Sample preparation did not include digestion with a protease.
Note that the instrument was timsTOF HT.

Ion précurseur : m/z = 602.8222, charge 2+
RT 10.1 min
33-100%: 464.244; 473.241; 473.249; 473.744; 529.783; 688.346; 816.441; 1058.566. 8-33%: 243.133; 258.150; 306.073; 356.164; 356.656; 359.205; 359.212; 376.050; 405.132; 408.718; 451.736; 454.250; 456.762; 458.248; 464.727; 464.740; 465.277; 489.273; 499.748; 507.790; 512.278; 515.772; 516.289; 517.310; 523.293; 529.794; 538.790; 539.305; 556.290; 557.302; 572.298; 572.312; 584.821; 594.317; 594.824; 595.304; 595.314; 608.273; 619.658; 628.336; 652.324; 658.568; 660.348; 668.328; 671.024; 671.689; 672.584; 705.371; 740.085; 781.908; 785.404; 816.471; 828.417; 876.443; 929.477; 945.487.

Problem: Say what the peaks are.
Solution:
  359.21 b3 +RTT
  557.30 b5 +PT
  688.35 b6 +M
  816.44 b7 +K
  408.72 b7^2
  945.49 b8 +E
  473.24 b8^2
  1058.57 b9 +L
  529.78 b9^2
  243.13 y2-NH3
  828.42 y7-H2O
  929.48 y8-H2O
  515.77 y9-H2O^2
  464.24 b8-H2O^2
  464.73 b8-NH3^2
  660.35 a6
  594.32 precursor-NH3^2

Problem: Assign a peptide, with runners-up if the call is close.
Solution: RTTPTMKELQ
Confidence: 0.99

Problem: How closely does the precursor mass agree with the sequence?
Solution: By calculation the m/z is 602.8214, which means an error of +1.4 ppm.

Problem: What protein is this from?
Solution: Protein phosphatase 1 regulatory subunit 1A (Ppp1r1a, Q9ERT9), residues 76 to 85.

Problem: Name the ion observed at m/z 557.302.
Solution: Peak at m/z 557.302, assigned b5: the first 5 residues (RTTPT), charge 1+.

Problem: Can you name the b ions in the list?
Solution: b3, b5, b6, b7, b8 and b9.